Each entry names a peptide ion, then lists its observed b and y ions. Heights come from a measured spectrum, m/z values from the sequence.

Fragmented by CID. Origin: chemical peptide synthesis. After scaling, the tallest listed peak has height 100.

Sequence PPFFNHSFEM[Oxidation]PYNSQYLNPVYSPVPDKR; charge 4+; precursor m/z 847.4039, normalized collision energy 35
1. 303.214 21 y2
2. 356.211 3 y6^2
3. 370.679 2 b6^2
4. 399.727 1 y7^2
5. 414.195 3 b7^2
6. 424.563 2 y11^3
7. 462.258 1 y12^3
8. 481.259 3 y8^2
9. 487.730 4 b8^2
10. 489.250 1 b4
11. 515.294 6 y4
12. 516.612 3 y13^3
13. 552.251 18 b9^2
14. 579.319 16 y10^2
15. 588.309 1 y15^3
16. 603.293 3 b5
17. 614.362 2 y5
18. 625.769 66 b10^2
19. 636.341 7 y11^2
20. 674.295 5 b11^2
21. 692.883 10 y12^2
22. 711.415 25 y6
23. 713.029 50 y18^3
24. 740.352 8 b6
25. 755.827 18 b12^2
26. 762.040 11 y19^3
27. 774.414 12 y13^2
28. 798.447 29 y7
29. 805.055 3 y20^3
30. 812.848 20 b13^2
31. 827.383 18 b7
32. 838.444 5 y14^2
33. 856.364 3 b14^2
34. 881.960 23 y15^2
35. 883.088 10 y22^3
36. 920.393 21 b15^2
37. 928.774 1 y23^3
38. 938.981 52 y16^2
39. 961.510 41 y8
40. 966.789 2 y24^3
41. 974.452 6 b8
42. 1001.925 24 b16^2
43. 1015.812 2 y25^3
44. 1020.513 13 y17^2
45. 1058.467 14 b17^2
46. 1060.579 17 y9
47. 1064.834 4 y26^3
48. 1069.039 100 y18^2
49. 1097.185 13 y27^3
50. 1103.495 8 b9
51. 1115.489 47 b18^2
52. 1142.557 10 y19^2
53. 1157.631 21 y10
54. 1164.015 1 b19^2
55. 1207.078 6 y20^2
56. 1213.549 7 b20^2
57. 1250.530 20 b10
58. 1271.674 6 y11
59. 1280.612 3 y21^2
60. 1295.081 5 b21^2
61. 1338.597 3 b22^2
62. 1436.657 4 b24^2
63. 1510.646 1 b12

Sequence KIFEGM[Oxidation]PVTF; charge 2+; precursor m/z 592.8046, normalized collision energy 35
1. 166.086 1 y1
2. 242.186 2 b2
3. 267.134 1 y2
4. 361.681 1 b6^2
5. 389.255 9 b3
6. 410.207 2 b7^2
7. 459.741 10 b8^2
8. 463.255 80 y4
9. 510.265 80 b9^2
10. 518.297 19 b4
11. 575.319 11 b5
12. 610.291 3 y5
13. 667.312 11 y6
14. 722.354 99 b6
15. 796.355 10 y7
16. 819.407 1 b7
17. 918.475 100 b8
18. 943.423 6 y8
19. 1019.523 37 b9

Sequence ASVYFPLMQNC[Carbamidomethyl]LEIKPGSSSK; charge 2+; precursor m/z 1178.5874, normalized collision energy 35
1. 408.209 3 y4
2. 421.208 3 b4
3. 465.230 4 y5
4. 523.298 4 y10^2
5. 562.283 88 y6
6. 568.277 3 b5
7. 603.313 1 y11^2
8. 660.335 1 y12^2
9. 690.378 44 y7
10. 724.364 2 y13^2
11. 778.413 3 b7
12. 789.884 7 y14^2
13. 803.462 27 y8
14. 846.426 4 y15^2
15. 894.953 100 y16^2
16. 897.950 2 b15^2
17. 909.454 5 b8
18. 932.505 20 y9
19. 946.476 2 b16^2
20. 968.487 61 y17^2
21. 974.987 2 b17^2
22. 1018.503 2 b18^2
23. 1037.512 6 b9
24. 1045.589 11 y10
25. 1050.019 33 y18^2
26. 1099.553 23 y19^2
27. 1105.535 4 b20^2
28. 1143.069 5 y20^2
29. 1151.555 7 b10
30. 1205.620 12 y11
31. 1311.586 3 b11
32. 1319.662 29 y12
33. 1424.670 4 b12
34. 1447.721 27 y13
35. 1553.713 12 b13
36. 1578.761 24 y14
37. 1666.797 15 b14
38. 1691.845 7 y15
39. 1788.898 82 y16
40. 1794.892 7 b15
41. 1935.967 10 y17

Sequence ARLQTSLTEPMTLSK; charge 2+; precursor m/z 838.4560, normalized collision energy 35
1. 347.229 11 y3
2. 448.277 11 y4
3. 510.276 3 y9^2
4. 549.301 3 b10^2
5. 553.792 5 y10^2
6. 570.336 3 b5
7. 579.317 5 y5
8. 604.316 8 y11^2
9. 657.368 8 b6
10. 665.345 5 b12^2
11. 676.370 63 y6
12. 721.887 5 b13^2
13. 724.887 8 y13^2
14. 765.403 16 b14^2
15. 770.452 13 b7
16. 802.937 13 y14^2
17. 805.412 34 y7
18. 871.500 11 b8
19. 906.460 11 y8
20. 1000.542 100 b9
21. 1019.544 8 y9
22. 1106.576 11 y10
23. 1207.624 5 y11
24. 1228.635 13 b11
25. 1329.683 11 b12
26. 1335.682 5 y12
27. 1442.767 26 b13
28. 1448.766 3 y13
29. 1529.799 11 b14

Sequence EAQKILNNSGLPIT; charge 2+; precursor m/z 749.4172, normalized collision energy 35
1. 329.146 2 b3
2. 330.202 47 y3
3. 443.286 2 y4
4. 457.241 2 b4
5. 500.308 1 y5
6. 570.325 7 b5
7. 584.820 4 b11^2
8. 585.348 2 y11^2
9. 587.340 5 y6
10. 633.346 14 b12^2
11. 649.377 4 y12^2
12. 683.409 24 b6
13. 684.896 9 y13^2
14. 689.888 84 b13^2
15. 701.383 6 y7
16. 797.452 5 b7
17. 815.426 18 y8
18. 911.495 6 b8
19. 928.510 7 y9
20. 998.527 4 b9
21. 1041.594 3 y10
22. 1055.548 3 b10
23. 1168.632 100 b11
24. 1169.689 58 y11